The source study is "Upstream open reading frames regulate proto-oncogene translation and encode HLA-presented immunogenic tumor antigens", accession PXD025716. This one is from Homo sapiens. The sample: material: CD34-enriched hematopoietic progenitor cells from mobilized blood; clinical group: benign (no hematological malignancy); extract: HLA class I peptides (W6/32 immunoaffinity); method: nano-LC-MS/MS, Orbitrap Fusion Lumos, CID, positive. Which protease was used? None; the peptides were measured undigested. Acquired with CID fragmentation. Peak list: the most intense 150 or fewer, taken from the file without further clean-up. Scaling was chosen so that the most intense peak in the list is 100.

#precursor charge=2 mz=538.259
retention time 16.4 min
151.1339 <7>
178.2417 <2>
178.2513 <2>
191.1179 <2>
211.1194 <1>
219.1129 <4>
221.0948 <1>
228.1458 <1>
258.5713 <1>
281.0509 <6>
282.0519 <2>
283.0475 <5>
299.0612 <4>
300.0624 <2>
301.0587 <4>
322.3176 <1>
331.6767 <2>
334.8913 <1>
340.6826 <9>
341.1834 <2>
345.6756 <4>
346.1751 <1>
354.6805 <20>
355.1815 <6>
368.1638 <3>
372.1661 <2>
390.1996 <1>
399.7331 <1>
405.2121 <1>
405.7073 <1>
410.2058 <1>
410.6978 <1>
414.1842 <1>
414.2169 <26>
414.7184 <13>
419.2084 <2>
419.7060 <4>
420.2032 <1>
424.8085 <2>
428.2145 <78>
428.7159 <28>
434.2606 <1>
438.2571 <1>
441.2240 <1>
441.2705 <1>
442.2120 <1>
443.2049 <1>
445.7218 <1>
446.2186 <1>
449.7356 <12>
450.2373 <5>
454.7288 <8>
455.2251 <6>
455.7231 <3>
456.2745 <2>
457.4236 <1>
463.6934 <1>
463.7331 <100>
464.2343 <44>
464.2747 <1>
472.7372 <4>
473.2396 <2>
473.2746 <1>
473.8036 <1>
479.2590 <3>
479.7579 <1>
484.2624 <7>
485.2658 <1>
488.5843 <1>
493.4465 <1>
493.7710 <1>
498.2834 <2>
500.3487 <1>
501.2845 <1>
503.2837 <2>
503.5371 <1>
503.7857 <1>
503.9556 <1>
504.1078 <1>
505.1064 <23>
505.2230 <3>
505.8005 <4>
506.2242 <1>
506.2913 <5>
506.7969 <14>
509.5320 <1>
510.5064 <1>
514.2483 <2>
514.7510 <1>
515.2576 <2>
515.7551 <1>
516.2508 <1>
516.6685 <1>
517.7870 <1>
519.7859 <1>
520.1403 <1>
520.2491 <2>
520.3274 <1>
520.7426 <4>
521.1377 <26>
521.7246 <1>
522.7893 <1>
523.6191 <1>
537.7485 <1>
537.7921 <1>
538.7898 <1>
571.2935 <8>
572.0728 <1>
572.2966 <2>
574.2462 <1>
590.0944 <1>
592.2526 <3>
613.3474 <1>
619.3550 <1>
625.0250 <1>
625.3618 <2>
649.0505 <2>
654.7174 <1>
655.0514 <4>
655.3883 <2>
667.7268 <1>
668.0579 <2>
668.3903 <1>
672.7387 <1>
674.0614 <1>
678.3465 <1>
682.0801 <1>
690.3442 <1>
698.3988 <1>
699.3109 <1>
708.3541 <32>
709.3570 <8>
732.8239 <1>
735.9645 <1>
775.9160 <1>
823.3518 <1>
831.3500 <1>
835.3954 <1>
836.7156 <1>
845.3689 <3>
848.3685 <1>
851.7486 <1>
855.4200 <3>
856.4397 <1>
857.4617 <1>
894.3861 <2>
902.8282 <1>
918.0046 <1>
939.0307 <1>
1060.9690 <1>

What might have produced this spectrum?
ARQQSHFAM
Reliability: firm
Runners-up: none

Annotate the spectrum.
191.1179 → internal FA-CO
211.1194 → b2-NH3
219.1129 → internal FA
221.0948 → y2
228.1458 → b2
345.6756 → b6-H2O++
346.1751 → b6-H2O++ isotope
354.6805 → b6++
355.1815 → b6++ isotope
368.1638 → y3
372.1661 → internal SHF
419.2084 → b7-H2O++
419.7060 → b7-NH3++
428.2145 → b7++
428.7159 → b7++ isotope
443.2049 → internal SHFA
454.7288 → b8-H2O++
463.7331 → b8++
464.2343 → b8++ isotope
484.2624 → b4
485.2658 → b4 isotope
505.2230 → y4
506.2242 → y4 isotope
571.2935 → b5
572.2966 → b5 isotope
574.2462 → y5-H2O
592.2526 → y5
690.3442 → b6-H2O
708.3541 → b6
709.3570 → b6 isotope
831.3500 → y7-NH3
848.3685 → y7
855.4200 → b7

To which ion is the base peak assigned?
The peak at m/z 463.7331 belongs to b8++, i.e. the first 8 residues (ARQQSHFA), charge 2+.